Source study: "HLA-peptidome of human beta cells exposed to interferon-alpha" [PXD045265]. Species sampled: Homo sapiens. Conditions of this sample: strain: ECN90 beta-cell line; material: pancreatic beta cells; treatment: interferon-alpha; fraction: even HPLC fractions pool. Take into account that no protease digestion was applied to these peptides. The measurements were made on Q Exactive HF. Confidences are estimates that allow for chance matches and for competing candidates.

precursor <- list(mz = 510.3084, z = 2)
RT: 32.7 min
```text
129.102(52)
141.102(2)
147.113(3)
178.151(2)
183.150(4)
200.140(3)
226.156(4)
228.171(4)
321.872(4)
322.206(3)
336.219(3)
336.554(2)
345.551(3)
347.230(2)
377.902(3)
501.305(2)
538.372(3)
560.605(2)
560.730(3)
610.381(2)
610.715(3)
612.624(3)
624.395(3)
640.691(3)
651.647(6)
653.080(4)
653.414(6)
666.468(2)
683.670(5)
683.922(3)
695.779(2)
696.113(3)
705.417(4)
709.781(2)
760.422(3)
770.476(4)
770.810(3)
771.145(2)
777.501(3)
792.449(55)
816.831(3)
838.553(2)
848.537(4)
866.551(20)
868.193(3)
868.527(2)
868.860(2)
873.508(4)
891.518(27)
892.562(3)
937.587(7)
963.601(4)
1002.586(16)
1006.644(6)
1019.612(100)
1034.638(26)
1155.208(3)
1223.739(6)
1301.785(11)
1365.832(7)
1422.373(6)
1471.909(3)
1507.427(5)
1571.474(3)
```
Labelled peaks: y1 = 147.11, y3 = 347.23, y7 = 705.42, y8 = 792.45, y9 = 891.52, b2 = 228.17, b8 = 760.42, b9 = 873.51, y1-18 = 129.10, precursor-18^2 = 501.31, precursor = 1019.61
Proposed peptide: KVSSTGLSLK (confidence 0.99)
Modifications: none
Monoisotopic mass: 1018.6023 Da
Precursor mass error: -0.0 ppm
Backbone bonds with an ion: 6 of 9
Source protein: Alpha-internexin (INA, Q16352)
Species: Homo sapiens
Observed mass: 1018.602 Da
Order not fixed by the main ion series: S4-L7